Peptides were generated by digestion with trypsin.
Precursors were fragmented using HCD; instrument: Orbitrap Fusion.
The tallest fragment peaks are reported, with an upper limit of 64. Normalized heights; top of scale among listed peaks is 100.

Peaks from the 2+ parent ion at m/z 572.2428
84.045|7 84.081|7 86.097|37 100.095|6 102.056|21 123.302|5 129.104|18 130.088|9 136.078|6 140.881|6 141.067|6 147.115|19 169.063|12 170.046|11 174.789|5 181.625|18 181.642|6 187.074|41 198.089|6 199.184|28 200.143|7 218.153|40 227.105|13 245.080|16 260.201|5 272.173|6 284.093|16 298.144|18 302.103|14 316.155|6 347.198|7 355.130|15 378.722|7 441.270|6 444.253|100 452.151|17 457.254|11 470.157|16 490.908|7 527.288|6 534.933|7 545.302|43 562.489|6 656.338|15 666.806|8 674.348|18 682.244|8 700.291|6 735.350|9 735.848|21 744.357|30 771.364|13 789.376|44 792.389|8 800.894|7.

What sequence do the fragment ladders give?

Since the precursor at m/z 572.2428 has charge 2+, its neutral mass is 1142.471 Da.

Reading the y ions from the C-terminus, with water plus a proton (19.018) as the start:
y1 147.115: +128.097 = K
y2 218.153: +71.038 = A
y3 347.198: +129.045 = E
y4 444.253: +97.055 = P
y5 545.302: +101.049 = T
y6 674.348: +129.046 = E
y7 789.376: +115.028 = D
Mass difference, last y ion to MH+: 354.10 = an open gap

b ladder from the N-terminus, baseline proton = 1.007:
b? 169.063: +168.056 = an open gap
b? 355.130: +186.067 = possibly W, or A + D, or E + G (order not shown)
b? 470.157: +115.027 = D

So far the sequence reads {168.056}{186.067}DETPEAK, with masses in place of the unread parts.

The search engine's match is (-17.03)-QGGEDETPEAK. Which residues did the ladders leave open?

168.056 Da is (-17.03)-QG, whose residues add up to 168.053.
186.067 Da is GE, whose residues add up to 186.064.
The peptide's calculated mass is 1142.473 Da.

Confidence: 0.99
Fragment ions: a1+ 84.045 | imm. K-NH3 84.081 | imm. E 102.056 | y1-H2O+ 129.104 | y1-NH3+ 130.088 | a2+ 141.067 | y1+ 147.115 | b2+ 169.063 | internal GE 187.074 | a3+ 198.089 | y2-H2O+ 200.143 | y2+ 218.153 | internal PE 227.105 | internal ED 245.080 | internal GED-H2O 284.093 | internal PEA 298.144 | internal GED 302.103 | y3+ 347.198 | b4+ 355.130 | y4+ 444.253 | b5-H2O+ 452.151 | b5+ 470.157 | y5-H2O+ 527.288 | y5+ 545.302 | y6-H2O+ 656.338 | y6+ 674.348 | b7-H2O+ 682.244 | y7-H2O+ 771.364 | y7+ 789.376